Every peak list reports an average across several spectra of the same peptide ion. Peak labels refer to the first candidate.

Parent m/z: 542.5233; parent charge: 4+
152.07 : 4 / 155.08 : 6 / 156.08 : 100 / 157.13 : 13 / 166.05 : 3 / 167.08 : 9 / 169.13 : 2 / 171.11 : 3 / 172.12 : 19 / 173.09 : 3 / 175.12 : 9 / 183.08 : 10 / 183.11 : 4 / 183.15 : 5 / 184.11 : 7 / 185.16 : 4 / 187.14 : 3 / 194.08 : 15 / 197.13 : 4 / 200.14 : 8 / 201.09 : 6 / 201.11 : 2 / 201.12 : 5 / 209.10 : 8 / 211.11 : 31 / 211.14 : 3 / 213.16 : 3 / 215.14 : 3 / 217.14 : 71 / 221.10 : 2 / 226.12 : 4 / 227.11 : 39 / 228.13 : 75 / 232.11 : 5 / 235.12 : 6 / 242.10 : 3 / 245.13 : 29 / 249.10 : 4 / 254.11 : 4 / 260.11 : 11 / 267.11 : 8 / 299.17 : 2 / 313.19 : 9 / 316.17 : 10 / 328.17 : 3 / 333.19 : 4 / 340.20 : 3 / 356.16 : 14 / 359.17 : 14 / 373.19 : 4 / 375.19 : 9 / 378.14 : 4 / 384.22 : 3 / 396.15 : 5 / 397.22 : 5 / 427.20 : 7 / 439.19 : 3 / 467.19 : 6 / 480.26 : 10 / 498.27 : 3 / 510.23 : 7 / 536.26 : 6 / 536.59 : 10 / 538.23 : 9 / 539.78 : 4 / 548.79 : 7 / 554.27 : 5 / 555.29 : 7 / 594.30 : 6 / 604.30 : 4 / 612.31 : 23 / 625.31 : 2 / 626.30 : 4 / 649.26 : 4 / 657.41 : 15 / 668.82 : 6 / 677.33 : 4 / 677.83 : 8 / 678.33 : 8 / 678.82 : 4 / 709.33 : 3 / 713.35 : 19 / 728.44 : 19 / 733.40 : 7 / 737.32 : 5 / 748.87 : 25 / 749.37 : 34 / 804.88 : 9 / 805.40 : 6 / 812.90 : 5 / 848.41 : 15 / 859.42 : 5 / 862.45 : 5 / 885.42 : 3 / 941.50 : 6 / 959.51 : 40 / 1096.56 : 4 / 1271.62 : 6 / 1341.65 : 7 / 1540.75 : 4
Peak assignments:
ion	m/z
y1 +H	156.08
y2 +A	227.11
y3 +I	340.20
y4 +G	397.22
y5 +T	498.27
y6 +G	555.29
y7 +G	612.31
y8 +H	749.37
y8++	375.19
y9 +L	862.45
y10 +P	959.51
y10++	480.26
y11 +H	1096.56
y11++	548.79
y13++ +EE	677.83
y14++ +A	713.35
y15++ +A	748.87
y16++ +Q	812.90
y17++ +A	848.41
b2 +VQ	228.13
b3 +M	359.17
y2-H2O	209.10
y7-H2O	594.30
y10-H2O	941.50
y11-H2O++	539.78
y12-H2O++	604.30
y13-H2O++	668.82
b2-NH3	211.11
a2	200.14
internal-GI	171.11
internal-AE-CO	173.09
internal-AE-H2O	183.08
internal-PL-CO	183.15
internal-AE	201.09
internal-PL	211.14
internal-ML-CO	217.14
internal-QM-CO	232.11
internal-HP	235.12
internal-ML	245.13
internal-EH-H2O	249.10
internal-QM	260.11
internal-EH	267.11
internal-LAQ	313.19
internal-MLA	316.17
internal-QML	373.19
internal-EEH-H2O	378.14
internal-LAQA	384.22
internal-EEH	396.15
internal-AEEH	467.19
y13++ isotope	678.33
y13++ 2nd isotope	678.82
Possible identities:
1) VQMLAQAAEEHPLHGGTGIAH, 0.99
Modified residues: none
Chemical formula: C93H147N29O29S
Calculated monoisotopic mass: 2166.0640 Da
Source protein: Glutamine--fructose-6-phosphate aminotransferase [isomerizing] (glmS, P17169)
Organism: Escherichia coli
Residues whose order the peaks leave open: V1-Q2

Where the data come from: Sample source (organism): Escherichia coli. How were the ions fragmented? By HCD.